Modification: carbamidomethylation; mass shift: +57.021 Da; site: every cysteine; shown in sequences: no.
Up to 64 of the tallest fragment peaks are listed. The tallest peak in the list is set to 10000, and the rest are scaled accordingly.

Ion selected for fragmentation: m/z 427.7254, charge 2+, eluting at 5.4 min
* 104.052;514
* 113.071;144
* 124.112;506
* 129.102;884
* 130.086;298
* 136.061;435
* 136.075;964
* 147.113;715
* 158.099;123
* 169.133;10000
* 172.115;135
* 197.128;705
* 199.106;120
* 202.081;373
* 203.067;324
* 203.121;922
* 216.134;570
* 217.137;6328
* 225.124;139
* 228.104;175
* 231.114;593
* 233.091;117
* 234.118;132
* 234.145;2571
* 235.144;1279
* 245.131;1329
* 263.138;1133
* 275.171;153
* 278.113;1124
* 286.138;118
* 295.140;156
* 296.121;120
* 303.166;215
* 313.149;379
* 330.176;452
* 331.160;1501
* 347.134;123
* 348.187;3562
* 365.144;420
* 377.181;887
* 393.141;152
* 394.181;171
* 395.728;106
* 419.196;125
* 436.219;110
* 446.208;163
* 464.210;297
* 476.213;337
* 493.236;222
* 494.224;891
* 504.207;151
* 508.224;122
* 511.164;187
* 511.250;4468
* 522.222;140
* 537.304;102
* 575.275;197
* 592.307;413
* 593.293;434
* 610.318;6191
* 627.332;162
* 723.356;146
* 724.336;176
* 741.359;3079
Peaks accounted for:
147.11  y1
234.15  y2
348.19  y3
511.25  y4
610.32  y5
741.36  y6
245.13  b2
129.10  y1-H2O
130.09  y1-NH3
216.13  y2-H2O
330.18  y3-H2O
331.16  y3-NH3
493.24  y4-H2O
494.22  y4-NH3
592.31  y5-H2O
593.29  y5-NH3
724.34  y6-NH3
217.14  a2
202.08  int(NS)
203.12  int(MV-CO)
231.11  int(MV)
235.14  int(VY-CO)
263.14  int(VY)
278.11  int(YN)
347.13  int(YNS-H2O)
365.14  int(YNS)
377.18  int(VYN)
394.18  int(MVY)
464.21  int(VYNS)
508.22  int(MVYN)
104.05  immonium M
136.08  immonium Y
Best candidate: LMVYNSK
Assignment confidence: near certain, 99%
Alternatives: -
Calculated mass: 853.4368 Da; Precursor error: -0.6 ppm; Explained intensity: 73%; Precursor neutral mass: 853.436 Da; Order taken from the database: none

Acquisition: Digestion enzyme: trypsin. Instrument for these spectra: Orbitrap Fusion Lumos.